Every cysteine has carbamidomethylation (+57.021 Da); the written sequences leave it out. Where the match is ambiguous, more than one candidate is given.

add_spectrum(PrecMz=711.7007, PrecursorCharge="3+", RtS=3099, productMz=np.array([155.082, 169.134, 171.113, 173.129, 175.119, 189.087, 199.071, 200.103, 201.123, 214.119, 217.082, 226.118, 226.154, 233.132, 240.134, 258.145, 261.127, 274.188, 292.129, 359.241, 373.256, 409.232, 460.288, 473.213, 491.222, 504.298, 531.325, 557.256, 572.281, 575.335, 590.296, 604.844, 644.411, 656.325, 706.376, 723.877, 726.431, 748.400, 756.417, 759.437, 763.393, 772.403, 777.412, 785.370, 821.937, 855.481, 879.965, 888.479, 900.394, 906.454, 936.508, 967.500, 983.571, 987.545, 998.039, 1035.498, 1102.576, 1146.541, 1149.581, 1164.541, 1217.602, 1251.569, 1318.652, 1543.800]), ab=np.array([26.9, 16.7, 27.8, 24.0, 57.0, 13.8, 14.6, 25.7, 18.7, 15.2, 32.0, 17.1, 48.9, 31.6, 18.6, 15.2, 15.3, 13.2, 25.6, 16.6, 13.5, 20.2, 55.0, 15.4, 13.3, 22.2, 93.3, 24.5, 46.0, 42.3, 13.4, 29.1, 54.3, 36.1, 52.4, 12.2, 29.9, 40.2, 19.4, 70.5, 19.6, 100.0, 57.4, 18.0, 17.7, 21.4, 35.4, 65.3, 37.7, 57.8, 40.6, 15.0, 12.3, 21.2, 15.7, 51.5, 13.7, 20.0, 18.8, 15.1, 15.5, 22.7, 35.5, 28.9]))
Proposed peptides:
1. AGASGFVPKTDDVEDLATAIR (confidence 99%)
Elemental formula: C92H149N25O33
Error: +2.5 ppm
Protein's organism: Frankia alni
Precursor neutral mass: 2132.080 Da
Residues whose order the peaks leave open: A1-A3, S4-F6, A19-I20
Fragment ions: 175.119 y1, 189.087 int. TD-CO, 199.071 int. TD-H2O, 200.103 b3, 217.082 int. TD, 226.154 int. PK, 292.129 int. SGF, 359.241 y3, 460.288 y4, 473.213 b6-H2O, 491.222 b6, 531.325 y5, 557.256 int. PKTDD, 572.281 b7-H2O, 590.296 b7, 644.411 y6, 656.325 int. PKTDDV, 723.877 y13++, 759.437 y7, 763.393 y14-H2O++, 772.403 y14++, 821.937 y15++, 888.479 y8, 967.500 y18++, 987.545 y9, 1102.576 y10, 1146.541 b12, 1217.602 y11, 1318.652 y12, 1543.800 y14

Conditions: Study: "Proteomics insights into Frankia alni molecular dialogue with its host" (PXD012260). Sample source (organism): Frankia alni ACN14a. Conditions of this sample: strain: ACN14a. Proteins were proteolysed with trypsin. Instrument = Q Exactive.